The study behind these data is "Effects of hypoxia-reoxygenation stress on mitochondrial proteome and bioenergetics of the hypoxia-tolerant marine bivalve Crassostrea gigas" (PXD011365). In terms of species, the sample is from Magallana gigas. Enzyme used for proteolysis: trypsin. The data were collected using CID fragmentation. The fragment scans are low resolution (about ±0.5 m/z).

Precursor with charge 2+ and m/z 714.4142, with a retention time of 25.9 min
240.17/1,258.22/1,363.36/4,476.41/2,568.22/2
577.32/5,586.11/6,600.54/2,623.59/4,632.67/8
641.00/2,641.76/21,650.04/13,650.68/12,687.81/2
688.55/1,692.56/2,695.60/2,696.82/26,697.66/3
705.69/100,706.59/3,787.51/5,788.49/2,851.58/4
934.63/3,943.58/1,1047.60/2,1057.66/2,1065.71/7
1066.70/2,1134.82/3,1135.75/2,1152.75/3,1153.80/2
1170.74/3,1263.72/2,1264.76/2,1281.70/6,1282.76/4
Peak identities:
mz,ion
705.69,p-H2O²⁺
641.76,b11²⁺
650.04,y11²⁺
1065.71,b9
586.11,y10²⁺
1281.70,b11
787.51,y7
577.32,y5
363.36,y3
1282.76,b11 13C
851.58,b7
934.63,b8-H2O
1170.74,y10
1134.82,b10-H2O
1057.66,y9
476.41,y4
1263.72,b11-H2O
641.00,y11-H2O²⁺
1066.70,b9 13C
788.49,y7 13C
240.17,b2-H2O
Peptide: EKLNRPLTLSEK
Confidence: firm, 99%
Theoretical neutral mass: 1426.8144 Da
Precursor neutral mass: 1426.814 Da
Residues the ladder does not order: N4-R5, P6-L7, S10-E11